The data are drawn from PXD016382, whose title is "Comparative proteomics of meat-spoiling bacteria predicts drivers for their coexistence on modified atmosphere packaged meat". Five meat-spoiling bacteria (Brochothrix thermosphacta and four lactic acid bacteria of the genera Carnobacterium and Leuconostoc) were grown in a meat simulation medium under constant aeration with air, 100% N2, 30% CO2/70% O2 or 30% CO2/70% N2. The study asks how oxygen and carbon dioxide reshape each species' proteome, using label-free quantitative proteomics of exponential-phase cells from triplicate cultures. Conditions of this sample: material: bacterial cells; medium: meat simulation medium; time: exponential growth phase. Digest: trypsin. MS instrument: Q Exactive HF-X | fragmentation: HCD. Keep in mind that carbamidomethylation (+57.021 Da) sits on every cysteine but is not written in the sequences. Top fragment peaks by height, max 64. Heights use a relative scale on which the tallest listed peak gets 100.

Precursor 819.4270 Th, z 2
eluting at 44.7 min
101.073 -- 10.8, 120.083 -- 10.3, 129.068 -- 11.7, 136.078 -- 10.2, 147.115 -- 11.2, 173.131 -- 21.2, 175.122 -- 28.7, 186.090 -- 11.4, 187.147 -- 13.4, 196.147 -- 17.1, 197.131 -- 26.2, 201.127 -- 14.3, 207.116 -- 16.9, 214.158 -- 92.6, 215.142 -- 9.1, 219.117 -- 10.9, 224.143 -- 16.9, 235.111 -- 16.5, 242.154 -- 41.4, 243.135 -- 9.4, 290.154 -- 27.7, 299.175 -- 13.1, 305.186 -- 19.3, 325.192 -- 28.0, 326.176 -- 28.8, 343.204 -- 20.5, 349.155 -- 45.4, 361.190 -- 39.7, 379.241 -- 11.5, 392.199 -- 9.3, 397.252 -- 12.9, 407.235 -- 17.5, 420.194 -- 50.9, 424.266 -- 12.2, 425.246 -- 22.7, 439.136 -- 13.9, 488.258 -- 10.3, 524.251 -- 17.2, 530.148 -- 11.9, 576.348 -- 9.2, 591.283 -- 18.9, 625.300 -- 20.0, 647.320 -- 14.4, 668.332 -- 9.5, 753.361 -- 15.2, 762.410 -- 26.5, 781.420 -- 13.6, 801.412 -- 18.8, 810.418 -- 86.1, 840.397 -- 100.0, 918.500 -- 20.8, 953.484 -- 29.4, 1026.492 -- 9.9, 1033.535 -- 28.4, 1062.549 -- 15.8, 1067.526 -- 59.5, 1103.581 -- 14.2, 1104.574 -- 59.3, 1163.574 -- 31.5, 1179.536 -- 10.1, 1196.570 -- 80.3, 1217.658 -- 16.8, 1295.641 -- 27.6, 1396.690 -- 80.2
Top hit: QITVENISQTYGER
Posterior probability: 99%
PTMs: none
Chemical formula: C69H112N20O26
Error: +20.6 ppm
Share of listed intensity explained: 60%
Backbone bonds with an ion: 11 of 13
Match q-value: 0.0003
Protein match: ABC transporter ATP-binding protein (BTBSAS_140015, A0A1D2LAS6)
Residues: 3-16
Protein's organism: Brochothrix thermosphacta
Order not fixed by the main ion series: Q1-I2, G12-E13
Marked peaks: 101.073 = a1, 136.078 = immonium Y, 173.131 = int. TV-28, 175.122 = y1, 187.147 = int. IT-28, 197.131 = int. IT-18, 201.127 = int. TV, 214.158 = a2, 215.142 = int. IT, 224.143 = b2-18, 242.154 = b2, 325.192 = b3-18, 326.176 = b3-17, 343.204 = b3, 361.190 = y3, 424.266 = b4-18, 425.246 = b4-17, 524.251 = y4, 625.300 = y5, 668.332 = b6-17, 753.361 = y6, 781.420 = b7-17, 810.418 = parent-18^2, 840.397 = y7, 953.484 = y8, 1067.526 = y9, 1179.536 = y10-17, 1196.570 = y10, 1295.641 = y11, 1396.690 = y12